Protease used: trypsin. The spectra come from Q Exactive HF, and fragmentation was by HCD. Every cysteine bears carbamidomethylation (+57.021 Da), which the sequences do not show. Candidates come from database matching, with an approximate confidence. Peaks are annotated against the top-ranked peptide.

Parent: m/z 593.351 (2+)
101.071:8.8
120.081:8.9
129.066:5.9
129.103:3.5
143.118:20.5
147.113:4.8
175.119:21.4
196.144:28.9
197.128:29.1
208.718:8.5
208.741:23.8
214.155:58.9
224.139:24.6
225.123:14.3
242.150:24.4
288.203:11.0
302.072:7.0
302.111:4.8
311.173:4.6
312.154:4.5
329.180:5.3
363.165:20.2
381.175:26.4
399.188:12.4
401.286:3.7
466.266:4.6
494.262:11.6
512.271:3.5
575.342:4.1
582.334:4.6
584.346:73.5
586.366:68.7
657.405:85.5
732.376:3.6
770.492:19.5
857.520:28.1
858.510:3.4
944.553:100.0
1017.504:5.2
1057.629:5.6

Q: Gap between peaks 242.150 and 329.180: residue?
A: That is a gap of 87.030, so it matches serine (S) (residue mass 87.032).

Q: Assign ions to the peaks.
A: y1 +R at 175.12, y2 +L at 288.20, y3 +L at 401.29, y5 +GQ at 586.37, y6 +A at 657.41, y7 +L at 770.49, y8 +S at 857.52, y9 +S at 944.55, y10 +L at 1057.63, b2 +QL at 242.15, b3 +S at 329.18, b2-H2O at 224.14, b2-NH3 at 225.12, b3-H2O at 311.17, b3-NH3 at 312.15, b4-NH3 at 399.19, b5-NH3 at 512.27, a1 at 101.07, a2 at 214.16, prec-H2O++ at 584.35, internal AG at 129.07

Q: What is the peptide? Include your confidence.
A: QLSSLAGQLLR, almost certain, 99%

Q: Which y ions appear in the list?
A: y1, y2, y3, y5, y6, y7, y8, y9 and y10.